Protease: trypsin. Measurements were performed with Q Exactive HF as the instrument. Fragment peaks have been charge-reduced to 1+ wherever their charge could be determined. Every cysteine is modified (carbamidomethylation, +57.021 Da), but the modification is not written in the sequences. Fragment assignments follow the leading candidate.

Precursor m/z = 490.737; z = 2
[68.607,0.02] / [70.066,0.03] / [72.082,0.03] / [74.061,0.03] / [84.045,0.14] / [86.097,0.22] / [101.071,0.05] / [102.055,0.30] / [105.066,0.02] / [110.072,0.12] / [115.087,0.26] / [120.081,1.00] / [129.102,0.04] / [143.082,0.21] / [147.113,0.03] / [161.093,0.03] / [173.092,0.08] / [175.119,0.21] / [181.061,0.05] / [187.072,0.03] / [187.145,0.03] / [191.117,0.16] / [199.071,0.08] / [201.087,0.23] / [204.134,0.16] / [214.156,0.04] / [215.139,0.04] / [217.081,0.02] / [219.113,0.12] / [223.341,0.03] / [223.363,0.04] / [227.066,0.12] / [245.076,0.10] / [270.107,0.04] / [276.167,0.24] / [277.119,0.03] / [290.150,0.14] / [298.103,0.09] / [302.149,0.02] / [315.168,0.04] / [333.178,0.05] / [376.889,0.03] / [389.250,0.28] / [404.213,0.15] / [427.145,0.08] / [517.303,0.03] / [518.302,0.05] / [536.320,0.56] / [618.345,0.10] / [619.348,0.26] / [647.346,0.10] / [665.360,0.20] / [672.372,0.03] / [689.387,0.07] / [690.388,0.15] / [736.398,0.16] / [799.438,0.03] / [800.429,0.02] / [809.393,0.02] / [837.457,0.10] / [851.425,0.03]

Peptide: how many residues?
It contains 8 residues.

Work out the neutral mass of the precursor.
979.459 Da = 2 × (m/z − 1.00728).

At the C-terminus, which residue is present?
Arginine, R.

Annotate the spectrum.
175.119 is y1+ +R, 276.167 is y2+ +T, 389.250 is y3+ +L, 536.320 is y4+ +F, 665.360 is y5+ +E, 736.398 is y6+ +A, 851.425 is y7+ +D, 245.076 is b2+ +ED, 518.302 is y4-H2O+, 647.346 is y5-H2O+, 227.066 is b2-H2O+, 298.103 is b3-H2O+, 427.145 is b4-H2O+, 102.055 is a1+, 217.081 is a2+, 173.092 is internal AE-CO, 187.072 is internal DA, 187.145 is internal LT-CO, 201.087 is internal AE, 215.139 is internal LT, 277.119 is internal EF, 74.061 is imm T, 84.045 is imm E-H2O, 86.097 is imm L/I, 120.081 is imm F

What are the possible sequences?
EDAEFLTR - confident

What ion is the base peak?
m/z 120.081 is imm F: the immonium ion of phenylalanine.

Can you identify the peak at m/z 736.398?
m/z 736.398 is identified as y6+, representing the last 6 residues (AEFLTR), charge 1+.

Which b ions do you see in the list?
b2.

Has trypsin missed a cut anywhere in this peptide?
It has none.